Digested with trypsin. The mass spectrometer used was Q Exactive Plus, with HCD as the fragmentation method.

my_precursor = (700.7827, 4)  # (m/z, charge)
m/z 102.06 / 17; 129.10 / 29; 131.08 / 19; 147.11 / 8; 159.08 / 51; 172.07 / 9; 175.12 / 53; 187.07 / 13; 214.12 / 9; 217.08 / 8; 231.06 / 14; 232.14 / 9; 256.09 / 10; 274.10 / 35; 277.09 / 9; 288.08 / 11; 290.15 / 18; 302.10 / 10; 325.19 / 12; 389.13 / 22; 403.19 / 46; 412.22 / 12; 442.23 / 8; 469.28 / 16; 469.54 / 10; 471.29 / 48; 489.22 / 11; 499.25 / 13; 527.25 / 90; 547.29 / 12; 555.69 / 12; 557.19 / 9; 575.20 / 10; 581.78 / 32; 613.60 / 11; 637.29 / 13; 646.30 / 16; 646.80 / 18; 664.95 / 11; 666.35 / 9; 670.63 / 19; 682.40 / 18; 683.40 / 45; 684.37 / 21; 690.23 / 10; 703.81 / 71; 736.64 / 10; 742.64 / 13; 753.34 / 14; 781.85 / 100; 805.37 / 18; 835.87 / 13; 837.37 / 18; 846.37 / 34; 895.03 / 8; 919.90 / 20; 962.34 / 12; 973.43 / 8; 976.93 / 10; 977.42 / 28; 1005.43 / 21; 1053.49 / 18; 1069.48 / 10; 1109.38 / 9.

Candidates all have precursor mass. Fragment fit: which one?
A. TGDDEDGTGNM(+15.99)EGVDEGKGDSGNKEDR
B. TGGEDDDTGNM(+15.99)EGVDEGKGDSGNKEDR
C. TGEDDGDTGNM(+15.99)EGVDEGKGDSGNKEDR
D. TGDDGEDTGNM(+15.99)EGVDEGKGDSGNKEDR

(D)

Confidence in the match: confident
Annotation: 175.12 is y1; 290.15 is y2; 547.29 is y4; 805.37 is y7; 403.19 is y7²⁺; 977.42 is y9; 489.22 is y9²⁺; 581.78 is y11²⁺; 646.30 is y12²⁺; 703.81 is y13²⁺; 469.54 is y13³⁺; 753.34 is y14²⁺; 781.85 is y15²⁺; 846.37 is y16²⁺; 919.90 is y17²⁺; 613.60 is y17³⁺; 976.93 is y18²⁺; 1005.43 is y19²⁺; 670.63 is y19³⁺; 742.64 is y21³⁺; 159.08 is b2; 274.10 is b3; 389.13 is b4; 575.20 is b6; 690.23 is b7; 962.34 is b10; 1109.38 is b11; 637.29 is y12-H2O²⁺; 837.37 is y16-H2O²⁺; 973.43 is y19-CH4SO²⁺; 256.09 is b3-H2O; 557.19 is b6-H2O; 131.08 is a2; 172.07 is int(GN); 187.07 is int(GE); 217.08 is int(DT); 231.06 is int(DD); 277.09 is int(M(+15.99)E); 288.08 is int(GDD); 302.10 is int(DGE); 102.06 is imm(E); 646.80 is y12²⁺ isotope